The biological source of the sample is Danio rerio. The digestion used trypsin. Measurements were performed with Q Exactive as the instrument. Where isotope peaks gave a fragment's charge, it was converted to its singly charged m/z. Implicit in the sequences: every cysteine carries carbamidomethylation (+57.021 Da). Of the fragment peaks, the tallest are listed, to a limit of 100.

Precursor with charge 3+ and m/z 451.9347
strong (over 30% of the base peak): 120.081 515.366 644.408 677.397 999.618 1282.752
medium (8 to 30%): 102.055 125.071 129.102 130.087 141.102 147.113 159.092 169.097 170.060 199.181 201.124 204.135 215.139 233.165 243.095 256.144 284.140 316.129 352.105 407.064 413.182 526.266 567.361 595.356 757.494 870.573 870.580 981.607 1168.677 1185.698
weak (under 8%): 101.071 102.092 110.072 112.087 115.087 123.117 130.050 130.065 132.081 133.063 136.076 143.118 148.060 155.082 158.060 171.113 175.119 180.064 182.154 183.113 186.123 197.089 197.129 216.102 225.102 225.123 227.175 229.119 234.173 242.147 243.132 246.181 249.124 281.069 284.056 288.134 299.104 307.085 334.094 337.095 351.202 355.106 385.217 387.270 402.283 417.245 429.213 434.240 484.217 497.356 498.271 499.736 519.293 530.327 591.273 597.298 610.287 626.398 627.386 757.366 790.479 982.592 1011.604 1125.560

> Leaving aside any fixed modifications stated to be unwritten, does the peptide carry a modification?
Modifications to report: none.

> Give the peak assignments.
y1 (147.113), y2 (246.181), y3 (402.283), y4 (515.366), y5 (644.408), y6 (757.494), y7 (870.580), y8 (999.618), y9 (1185.698), y10 (1282.752), b2 (169.097), b4 (484.217), b5 (597.298), y1-H2O (129.102), y1-NH3 (130.087), y4-H2O (497.356), y5-H2O (626.398), y5-NH3 (627.386), y8-H2O (981.607), y8-NH3 (982.592), y9-NH3 (1168.677), a2 (141.102), p^2 (677.397), int(LL-CO) (199.181), int(EL-CO) (215.139), int(EL-H2O) (225.123), int(LL) (227.175), int(EL) (243.132), int(PW-CO) (256.144), int(PW) (284.140), int(WE-CO) (288.134), int(WE) (316.129), int(PWE) (413.182), int(WEL) (429.213), int(PWEL) (526.266), immonium E (102.055), immonium R-NH3 (112.087), immonium W (159.092)

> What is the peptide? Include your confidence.
1) APWELLELRVK | secure